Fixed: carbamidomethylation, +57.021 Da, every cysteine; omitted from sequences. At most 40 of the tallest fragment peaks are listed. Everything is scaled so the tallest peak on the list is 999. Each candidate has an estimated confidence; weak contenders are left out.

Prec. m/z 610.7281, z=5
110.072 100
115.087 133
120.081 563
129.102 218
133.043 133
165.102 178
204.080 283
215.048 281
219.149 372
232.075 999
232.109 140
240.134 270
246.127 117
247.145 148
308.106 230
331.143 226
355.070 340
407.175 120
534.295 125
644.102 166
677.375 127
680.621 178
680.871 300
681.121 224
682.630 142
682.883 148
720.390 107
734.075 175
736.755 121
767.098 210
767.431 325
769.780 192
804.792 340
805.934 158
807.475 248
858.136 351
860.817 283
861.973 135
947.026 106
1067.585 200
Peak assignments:
720.390	y7
1067.585	y10
534.295	y10²⁺
861.973	y16²⁺
947.026	y18²⁺
677.375	y19³⁺
734.075	y21³⁺
767.098	y22³⁺
804.792	y23³⁺
858.136	y24³⁺
232.075	b2
331.143	b3
129.102	y1-H2O
204.080	a2
219.149	internal-VF-CO
247.145	internal-VF
308.106	internal-FC
407.175	internal-CVF
110.072	immonium H
120.081	immonium F
133.043	immonium C(cam)
767.431	y22³⁺ iso1
Best candidate: ACVFCLVAVHAVIGDELKPHLSQLTGSK
How sure: probable, 90%
Theoretical neutral mass: 3048.5889 Da; Mass error: +5.0 ppm; Matched intensity: 61%; Bond coverage: 11 of 27; Taxon: Homo sapiens; Measured neutral mass: 3048.604 Da

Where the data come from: Species sampled: Homo sapiens. Conditions of this sample: strain: Jurkat; extract: K-GG peptide immunoprecipitation; method: SILAC triple labelling (light/medium/heavy), basic reversed-phase fractionation; fraction: basic reversed-phase fraction 3. Digestion enzyme: trypsin. Fragmentation technique: HCD.